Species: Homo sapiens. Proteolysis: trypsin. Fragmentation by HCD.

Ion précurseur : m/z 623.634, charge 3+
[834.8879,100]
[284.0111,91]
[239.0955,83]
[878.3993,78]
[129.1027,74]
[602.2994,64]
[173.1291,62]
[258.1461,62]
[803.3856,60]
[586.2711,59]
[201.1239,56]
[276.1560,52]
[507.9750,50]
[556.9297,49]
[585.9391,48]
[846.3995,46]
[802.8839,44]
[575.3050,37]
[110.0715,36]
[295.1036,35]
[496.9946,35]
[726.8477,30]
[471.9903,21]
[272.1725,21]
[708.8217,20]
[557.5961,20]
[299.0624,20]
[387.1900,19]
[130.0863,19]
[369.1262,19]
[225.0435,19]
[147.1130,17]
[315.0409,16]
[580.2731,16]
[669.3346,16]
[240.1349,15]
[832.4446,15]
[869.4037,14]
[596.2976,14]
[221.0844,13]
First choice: LSSEDKETM[Oxidation]EKAVEEK
Probability correct: 0.99
Modifications: oxidation on M9 | Calculated monoisotopic mass: 1867.8721 Da | Share of listed intensity explained: 65% | Source protein: Endoplasmic reticulum chaperone BiP (HSPA5, P11021) | Precursor neutral mass: 1867.880 Da | Residues whose order the peaks leave open: S3-E4, K6-M9, E10-K11, A12-E14
Peak identities: 129.1027 -> y1-H2O; 130.0863 -> y1-NH3; 147.1130 -> y1; 173.1291 -> a2; 201.1239 -> b2; 258.1461 -> y2-H2O; 276.1560 -> y2; 387.1900 -> y3-H2O; 556.9297 -> y14(3+); 575.3050 -> y5; 585.9391 -> y15(3+); 586.2711 -> y15(3+) isotope; 602.2994 -> parent-CH4SO(3+); 669.3346 -> y11(2+); 726.8477 -> y12(2+); 802.8839 -> y14-CH4SO(2+); 803.3856 -> y14-CH4SO(2+) isotope; 832.4446 -> y7; 834.8879 -> y14(2+); 846.3995 -> y15-CH4SO(2+); 869.4037 -> y15-H2O(2+); 878.3993 -> y15(2+)